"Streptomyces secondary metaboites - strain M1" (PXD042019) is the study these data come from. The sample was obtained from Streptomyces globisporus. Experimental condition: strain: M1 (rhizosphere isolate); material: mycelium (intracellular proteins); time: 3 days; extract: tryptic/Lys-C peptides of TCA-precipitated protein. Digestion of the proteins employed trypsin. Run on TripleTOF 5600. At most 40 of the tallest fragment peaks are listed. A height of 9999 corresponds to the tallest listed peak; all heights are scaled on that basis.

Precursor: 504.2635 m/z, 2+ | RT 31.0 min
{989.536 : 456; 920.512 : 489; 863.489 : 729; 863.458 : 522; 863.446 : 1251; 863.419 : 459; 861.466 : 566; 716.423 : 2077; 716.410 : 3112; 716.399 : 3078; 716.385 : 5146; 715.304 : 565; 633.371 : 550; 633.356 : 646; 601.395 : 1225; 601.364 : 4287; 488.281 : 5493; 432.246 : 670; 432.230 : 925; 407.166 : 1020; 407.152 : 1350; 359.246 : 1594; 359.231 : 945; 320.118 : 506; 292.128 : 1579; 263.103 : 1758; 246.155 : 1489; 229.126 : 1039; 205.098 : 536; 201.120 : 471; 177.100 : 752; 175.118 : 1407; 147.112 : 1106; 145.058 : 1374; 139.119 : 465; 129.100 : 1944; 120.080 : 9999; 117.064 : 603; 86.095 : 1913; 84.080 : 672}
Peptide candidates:
1. SGFDIEIAR (very high)
Chemical formula: C44H70N12O15
Intensity explained: 54%
Bonds covered: 6 of 8
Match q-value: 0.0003
Observed mass: 1006.512 Da
Order not shown by the fragments: S1-G2, E6-I7
Peak identities: 86.095 is imm. L/I; 117.064 is a2; 120.080 is imm. F; 145.058 is b2; 175.118 is y1; 177.100 is internal-GF-CO; 205.098 is internal-GF; 229.126 is y2-NH3; 246.155 is y2; 263.103 is internal-FD; 292.128 is b3; 407.152 is b4; 432.230 is y7++; 488.281 is y4; 601.364 is y5; 863.458 is y7